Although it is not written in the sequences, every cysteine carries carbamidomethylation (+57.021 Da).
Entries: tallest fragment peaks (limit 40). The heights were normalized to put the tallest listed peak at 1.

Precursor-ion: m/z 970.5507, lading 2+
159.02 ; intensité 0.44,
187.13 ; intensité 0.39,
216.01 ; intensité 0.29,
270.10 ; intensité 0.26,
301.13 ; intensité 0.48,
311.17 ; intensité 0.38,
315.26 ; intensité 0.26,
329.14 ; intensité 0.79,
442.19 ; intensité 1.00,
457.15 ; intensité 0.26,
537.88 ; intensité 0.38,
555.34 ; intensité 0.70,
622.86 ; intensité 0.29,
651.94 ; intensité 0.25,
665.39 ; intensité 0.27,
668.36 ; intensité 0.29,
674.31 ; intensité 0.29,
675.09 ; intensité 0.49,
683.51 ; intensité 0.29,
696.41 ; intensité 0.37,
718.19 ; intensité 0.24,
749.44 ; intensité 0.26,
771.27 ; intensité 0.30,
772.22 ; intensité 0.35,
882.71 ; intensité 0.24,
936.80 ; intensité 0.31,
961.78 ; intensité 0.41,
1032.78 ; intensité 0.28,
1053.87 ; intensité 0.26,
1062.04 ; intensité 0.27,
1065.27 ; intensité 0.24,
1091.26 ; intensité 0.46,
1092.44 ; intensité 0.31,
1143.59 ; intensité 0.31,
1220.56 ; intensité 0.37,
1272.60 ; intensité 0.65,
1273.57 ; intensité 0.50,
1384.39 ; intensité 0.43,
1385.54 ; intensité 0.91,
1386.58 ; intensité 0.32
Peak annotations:
m/z 674.31: y6
m/z 771.27: y7 +P
m/z 1143.59: y10 +DEK
m/z 1272.60: y11 +E
m/z 1385.54: y12 +I
m/z 216.01: b2 +NT
m/z 329.14: b3 +I
m/z 442.19: b4 +L
m/z 555.34: b5 +I
m/z 668.36: b6 +I
m/z 457.15: y4-NH3
m/z 311.17: b3-H2O
m/z 301.13: a3
m/z 961.78: prec-H2O++
m/z 1273.57: y11 isotope
m/z 1386.58: y12 isotope
Shortlist:
1) NTILIIEDEKPISDIVK (0.99)
PTMs: none; Calculated mass: 1939.0878 Da; Precursor mass error: -0.5 ppm; Share of listed intensity explained: 51%; Bond coverage: 8 of 16; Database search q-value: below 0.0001; Source protein: Stage 0 sporulation protein A homolog (HMPREF0389_01215, D6GSX8); Location: 3-19; Organism: Filifactor alocis; Measured neutral mass: 1939.087 Da

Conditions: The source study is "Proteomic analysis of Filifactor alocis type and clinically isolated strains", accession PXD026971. Derived from Filifactor alocis. Conditions of this sample: material: cells; medium: fastidious anaerobe agar; time: 3 days; extract: tryptic digest (PreOmics iST). Proteins were cut into peptides with trypsin. The fragmentation method was HCD, and the measurements were made on Orbitrap Fusion. Low-resolution MS/MS; allow 0.5 m/z on fragment masses.